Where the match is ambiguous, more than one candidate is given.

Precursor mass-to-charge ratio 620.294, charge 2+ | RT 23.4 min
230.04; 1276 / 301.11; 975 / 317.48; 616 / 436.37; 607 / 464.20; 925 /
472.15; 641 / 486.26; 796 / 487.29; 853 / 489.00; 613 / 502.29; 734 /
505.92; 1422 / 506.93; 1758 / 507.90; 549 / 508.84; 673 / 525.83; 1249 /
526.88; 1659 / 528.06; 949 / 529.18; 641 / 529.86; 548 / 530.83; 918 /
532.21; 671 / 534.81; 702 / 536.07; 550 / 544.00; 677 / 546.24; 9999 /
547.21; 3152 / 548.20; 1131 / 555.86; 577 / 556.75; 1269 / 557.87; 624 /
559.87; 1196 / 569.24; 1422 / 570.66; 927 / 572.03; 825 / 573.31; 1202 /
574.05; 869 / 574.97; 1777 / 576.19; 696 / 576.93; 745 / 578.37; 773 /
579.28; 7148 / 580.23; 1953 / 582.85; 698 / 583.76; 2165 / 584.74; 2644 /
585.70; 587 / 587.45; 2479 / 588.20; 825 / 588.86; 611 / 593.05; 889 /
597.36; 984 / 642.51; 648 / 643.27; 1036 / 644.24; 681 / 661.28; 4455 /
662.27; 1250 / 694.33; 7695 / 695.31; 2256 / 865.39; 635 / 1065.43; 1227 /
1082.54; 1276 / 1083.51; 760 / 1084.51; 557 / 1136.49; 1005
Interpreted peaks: 301.11 is b1 | 436.37 is a2 | 464.20 is b2 | 472.15 is y4-17 | 546.24 is y5 | 547.21 is y5 isotope | 579.28 is b3 | 580.23 is b3 isotope | 643.27 is y6-18 | 661.28 is y6 | 662.27 is y6 isotope | 694.33 is b4 | 695.31 is b4 isotope | 865.39 is b6 | 1065.43 is b8
Peptide call: (tmt)-AYDDGNAER (99%)
Chemical formula: C48[13C]4H79N14[15N]O20 | From protein: KOW domain-containing protein (PCAL00307_LOCUS1065, A0A6U1L5V7) | Position in protein: 27-35 | Stretches of unproven order: G5-N6, A7-E8

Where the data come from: The biological material was derived from Pelagomonas calceolata. Sample conditions: strain: CCMP1756; material: cells; medium: Aquil synthetic seawater; mixed conditions: iron replete, deplete and resupply at high and low light, day and night, plus pooled reference; fraction: 3. For digestion, trypsin was used. The spectra come from LTQ Orbitrap Velos, and fragmentation was by CID. Low-resolution MS/MS; allow 0.5 m/z on fragment masses.